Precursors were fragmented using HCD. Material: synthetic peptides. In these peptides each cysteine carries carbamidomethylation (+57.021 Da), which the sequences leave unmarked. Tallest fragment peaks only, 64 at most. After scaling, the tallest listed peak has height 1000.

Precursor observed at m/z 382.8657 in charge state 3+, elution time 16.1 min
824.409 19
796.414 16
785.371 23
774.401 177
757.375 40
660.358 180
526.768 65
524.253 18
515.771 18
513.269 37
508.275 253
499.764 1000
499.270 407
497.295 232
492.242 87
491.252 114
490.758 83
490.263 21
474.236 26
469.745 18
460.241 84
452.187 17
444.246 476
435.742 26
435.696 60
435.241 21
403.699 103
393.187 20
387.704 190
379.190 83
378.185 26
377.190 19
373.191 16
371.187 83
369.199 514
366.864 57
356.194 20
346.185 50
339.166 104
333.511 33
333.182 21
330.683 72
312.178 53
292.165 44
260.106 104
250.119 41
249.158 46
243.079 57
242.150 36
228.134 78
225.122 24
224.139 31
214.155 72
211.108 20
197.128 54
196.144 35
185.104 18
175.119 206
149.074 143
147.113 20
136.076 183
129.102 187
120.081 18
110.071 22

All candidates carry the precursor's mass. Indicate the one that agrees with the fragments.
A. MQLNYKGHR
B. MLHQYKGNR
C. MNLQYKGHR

A, which is MQLNYKGHR. Matched ions (b and y): 13 for A, 3 for B and 8 for C.

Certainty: confident, 99%
Ions assigned: y(1) +R at 175.119; y(2) +H at 312.178; y(3) +G at 369.199; y(3)^2+ at 185.104; y(4) +K at 497.295; y(5) +Y at 660.358; y(5)^2+ at 330.683; y(6) +N at 774.401; y(6)^2+ at 387.704; y(7)^2+ +L at 444.246; y(8)^2+ +Q at 508.275; b(2) +MQ at 260.106; b(3) +L at 373.191; y(6)-NH3 at 757.375; y(6)-NH3^2+ at 379.190; y(8)-NH3^2+ at 499.764; b(2)-NH3 at 243.079; parent-NH3^3+ at 377.190; QL-CO internal at 214.155; LN internal at 228.134; QL internal at 242.150; YK internal at 292.165; QLN internal at 356.194; imm(H) at 110.071; imm(Y) at 136.076